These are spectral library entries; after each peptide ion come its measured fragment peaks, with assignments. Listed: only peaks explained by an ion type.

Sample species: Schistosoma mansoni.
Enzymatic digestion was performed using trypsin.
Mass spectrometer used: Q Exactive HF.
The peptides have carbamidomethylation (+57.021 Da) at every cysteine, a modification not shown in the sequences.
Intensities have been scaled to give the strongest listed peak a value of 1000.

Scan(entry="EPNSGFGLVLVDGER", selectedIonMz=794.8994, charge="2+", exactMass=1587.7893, peakList={120.081: (141, "imm. F"), 175.119: (110, "y1"), 184.071: (70, "int NS-H2O"), 202.082: (43, "int NS"), 212.103: (42, "int PN"), 323.134: (195, "b3-H2O"), 361.182: (404, "y3"), 476.210: (53, "y4"), 671.278: (84, "b7-H2O"), 688.361: (545, "y6"), 787.434: (253, "y7"), 900.514: (144, "y8"), 957.533: (1000, "y9"), 1104.604: (228, "y10"), 1161.623: (193, "y11"), 1248.658: (106, "y12")})
Confidence: 99%

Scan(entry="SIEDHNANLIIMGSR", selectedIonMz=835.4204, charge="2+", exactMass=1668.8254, peakList={158.092: (38, "y1-NH3"), 173.128: (316, "a2"), 175.119: (126, "y1"), 201.123: (113, "b2"), 225.097: (20, "int DH-CO"), 252.109: (67, "int HN"), 253.093: (107, "int DH"), 262.151: (20, "y2"), 319.172: (138, "y3"), 382.135: (31, "int EDH"), 450.210: (228, "y4"), 496.179: (32, "int EDHN"), 554.256: (128, "a5"), 563.296: (250, "y5"), 582.250: (118, "b5"), 676.379: (200, "y6"), 696.292: (88, "b6"), 767.335: (60, "b7"), 789.463: (120, "y7"), 881.372: (52, "b8"), 903.503: (337, "y8"), 974.543: (622, "y9"), 994.457: (155, "b9"), 1088.585: (1000, "y10"), 1107.543: (67, "b10"), 1225.645: (170, "y11"), 1340.669: (135, "y12"), 1469.723: (51, "y13"), 1669.839: (153, "parent")})
Confidence: 99%

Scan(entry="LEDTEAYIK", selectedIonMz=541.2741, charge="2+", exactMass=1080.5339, peakList={84.045: (74, "imm. E-H2O"), 84.081: (111, "imm. K-NH3"), 86.097: (1000, "imm. L/I"), 102.055: (68, "imm. E"), 129.102: (116, "y1-H2O"), 130.086: (51, "y1-NH3"), 136.075: (72, "imm. Y"), 147.113: (110, "y1"), 215.138: (297, "a2"), 243.134: (73, "b2"), 260.196: (67, "y2"), 284.125: (14, "int TEA-H2O"), 302.134: (29, "int TEA"), 346.124: (27, "int EDT"), 358.159: (15, "b3"), 417.161: (125, "int DTEA"), 423.260: (83, "y3"), 494.297: (83, "y4"), 724.385: (75, "y6"), 839.412: (309, "y7"), 968.449: (127, "y8")})
Confidence: 99%

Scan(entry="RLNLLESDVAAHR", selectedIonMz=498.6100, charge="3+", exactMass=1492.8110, peakList={110.071: (402, "imm. H"), 158.092: (60, "y1-NH3"), 175.119: (654, "y1"), 249.159: (157, "b4++"), 383.214: (236, "y3"), 384.235: (190, "b3"), 454.251: (1000, "y4"), 553.318: (242, "y5"), 610.402: (571, "b5"), 739.446: (252, "b6"), 755.381: (224, "y7"), 884.430: (168, "y8"), 941.506: (916, "b8")})
Confidence: 99%